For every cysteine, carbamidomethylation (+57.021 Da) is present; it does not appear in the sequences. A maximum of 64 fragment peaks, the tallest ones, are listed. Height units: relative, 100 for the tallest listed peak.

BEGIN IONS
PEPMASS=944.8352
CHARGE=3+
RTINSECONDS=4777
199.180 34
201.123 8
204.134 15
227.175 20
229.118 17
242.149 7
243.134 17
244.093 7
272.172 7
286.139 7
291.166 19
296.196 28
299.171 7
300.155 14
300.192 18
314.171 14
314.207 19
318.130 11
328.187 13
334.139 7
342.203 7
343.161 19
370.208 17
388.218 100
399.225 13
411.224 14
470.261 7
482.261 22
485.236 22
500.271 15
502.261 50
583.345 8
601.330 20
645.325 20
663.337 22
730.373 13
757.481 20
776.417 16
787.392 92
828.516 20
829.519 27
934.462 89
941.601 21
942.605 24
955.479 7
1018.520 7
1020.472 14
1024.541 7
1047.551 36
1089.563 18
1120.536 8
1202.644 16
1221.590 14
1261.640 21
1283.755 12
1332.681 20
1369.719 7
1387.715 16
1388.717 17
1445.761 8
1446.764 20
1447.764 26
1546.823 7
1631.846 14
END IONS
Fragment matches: 204.134 is y(2) +GK; 291.166 is y(3) +S; 388.218 is y(4) +P; 502.261 is y(5) +N; 601.330 is y(6) +V; 730.373 is y(7) +E; 787.392 is y(8) +G; 934.462 is y(9) +F; 1047.551 is y(10) +L; 1261.640 is y(12) +DV; 1332.681 is y(13) +A; 1445.761 is y(14) +L; 300.192 is b(3) +SVL; 500.271 is b(5) +EA; 663.337 is b(6) +Y; 776.417 is b(7) +L; 1018.520 is b(10) +GGQ; 1089.563 is b(11) +A; 1202.644 is b(12) +L; 1387.715 is b(15) +GGA; 370.208 is y(4)-H2O; 485.236 is y(5)-NH3; 411.224 is b(4)-H2O; 482.261 is b(5)-H2O; 645.325 is b(6)-H2O; 1369.719 is b(15)-H2O; 201.123 is internal EV-CO; 229.118 is internal EV; 242.149 is internal ALG; 243.134 is internal LE; 286.139 is internal ADV; 299.171 is internal ALGG; 300.155 is internal LAD; 314.171 is internal LEA; 328.187 is internal DVL; 334.139 is internal FGE; 342.203 is internal VLE; 343.161 is internal EVN; 399.225 is internal LADV; 1388.717 is b(15)+i
Proposed peptide: SVLEAYLGGQALGGALADVLFGEVNPSGK 0.99
Molecular formula: C127H202N32O41 | Error: +4.7 ppm | Backbone bonds with an ion: 19 of 28 | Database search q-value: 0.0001 | Taxon: Acetivibrio thermocellus | Neutral mass: 2831.484 Da

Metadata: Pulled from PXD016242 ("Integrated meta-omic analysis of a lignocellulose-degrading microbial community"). The sample: organism: SEM1b microbial consortium (Ruminiclostridium thermocellum, Coprothermobacter proteolyticus, Methanothermobacter thermautotrophicus and others); material: cells from culture; medium: spruce cellulose medium; time: 23 h. Digestion of the proteins employed trypsin. Fragmentation was carried out by HCD, with Q Exactive as the instrument.